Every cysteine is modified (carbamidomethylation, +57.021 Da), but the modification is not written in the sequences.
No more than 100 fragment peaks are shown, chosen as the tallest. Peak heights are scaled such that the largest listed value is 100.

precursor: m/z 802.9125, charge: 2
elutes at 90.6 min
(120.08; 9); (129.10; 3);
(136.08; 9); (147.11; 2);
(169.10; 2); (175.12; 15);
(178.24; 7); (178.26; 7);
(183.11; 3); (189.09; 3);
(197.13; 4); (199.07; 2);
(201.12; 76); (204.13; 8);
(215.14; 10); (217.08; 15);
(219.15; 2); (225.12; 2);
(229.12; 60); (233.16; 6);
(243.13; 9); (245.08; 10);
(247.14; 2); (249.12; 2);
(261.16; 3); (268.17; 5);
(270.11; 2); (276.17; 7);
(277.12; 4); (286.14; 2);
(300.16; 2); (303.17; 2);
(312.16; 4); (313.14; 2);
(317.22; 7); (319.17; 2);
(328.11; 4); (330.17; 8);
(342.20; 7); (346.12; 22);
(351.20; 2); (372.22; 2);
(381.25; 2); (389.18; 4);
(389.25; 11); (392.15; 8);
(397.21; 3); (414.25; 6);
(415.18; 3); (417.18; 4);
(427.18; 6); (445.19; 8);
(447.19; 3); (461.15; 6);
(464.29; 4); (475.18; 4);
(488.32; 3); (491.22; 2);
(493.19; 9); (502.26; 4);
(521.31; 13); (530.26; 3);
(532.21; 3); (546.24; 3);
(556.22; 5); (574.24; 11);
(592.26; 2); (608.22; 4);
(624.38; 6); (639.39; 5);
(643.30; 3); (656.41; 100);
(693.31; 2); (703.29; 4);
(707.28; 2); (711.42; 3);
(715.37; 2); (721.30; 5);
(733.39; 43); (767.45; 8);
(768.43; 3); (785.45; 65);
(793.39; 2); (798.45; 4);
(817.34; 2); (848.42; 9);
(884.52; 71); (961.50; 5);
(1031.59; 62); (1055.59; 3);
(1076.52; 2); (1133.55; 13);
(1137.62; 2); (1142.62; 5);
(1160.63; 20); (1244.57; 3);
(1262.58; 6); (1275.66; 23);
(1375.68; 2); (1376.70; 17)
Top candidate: DITDEFVEPAVITR
Probability correct: 99%
Calculated monoisotopic mass: 1603.8094 Da
Precursor mass error: +0.7 ppm
Explained peaks:
m/z 175.12: y_1
m/z 276.17: y_2
m/z 389.25: y_3
m/z 488.32: y_4
m/z 656.41: y_6
m/z 785.45: y_7
m/z 884.52: y_8
m/z 1031.59: y_9
m/z 1160.63: y_10
m/z 1275.66: y_11
m/z 1376.70: y_12
m/z 229.12: b_2
m/z 330.17: b_3
m/z 445.19: b_4
m/z 574.24: b_5
m/z 721.30: b_6
m/z 372.22: y_3-NH3
m/z 767.45: y_7-H2O
m/z 1142.62: y_10-H2O
m/z 312.16: b_3-H2O
m/z 427.18: b_4-H2O
m/z 556.22: b_5-H2O
m/z 703.29: b_6-H2O
m/z 201.12: a_2
m/z 546.24: a_5
m/z 693.31: a_6
m/z 169.10: int(PA)
m/z 189.09: int(TD-CO)
m/z 197.13: int(IT-H2O)
m/z 199.07: int(TD-H2O)
m/z 215.14: int(IT)
m/z 217.08: int(TD)
m/z 219.15: int(FV-CO)
m/z 245.08: int(DE)
m/z 247.14: int(FV)
m/z 249.12: int(EF-CO)
m/z 268.17: int(PAV)
m/z 277.12: int(EF)
m/z 328.11: int(TDE-H2O)
m/z 346.12: int(TDE)
m/z 381.25: int(PAVI)
m/z 392.15: int(DEF)
m/z 491.22: int(DEFV)
m/z 493.19: int(TDEF)
m/z 120.08: imm F
Probable co-eluting peptide: VELEGDLDPDGFLGK/2 at m/z 802.40, with y_1 147.11, y_2 204.13, y_3 317.22, b_3 342.20, y_4 464.29, y_5 521.31, b_6 643.30, y_7 733.39, y_8 848.42, y_9 961.50, y_10 1076.52, y_11 1133.55, y_12 1262.58, y_13 1375.68

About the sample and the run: The sample is from Moorella thermoacetica ATCC 39073. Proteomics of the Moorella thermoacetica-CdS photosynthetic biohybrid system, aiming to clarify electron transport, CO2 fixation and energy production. Protease: trypsin. The instrument in this experiment was Orbitrap Fusion Lumos; ions were fragmented by HCD.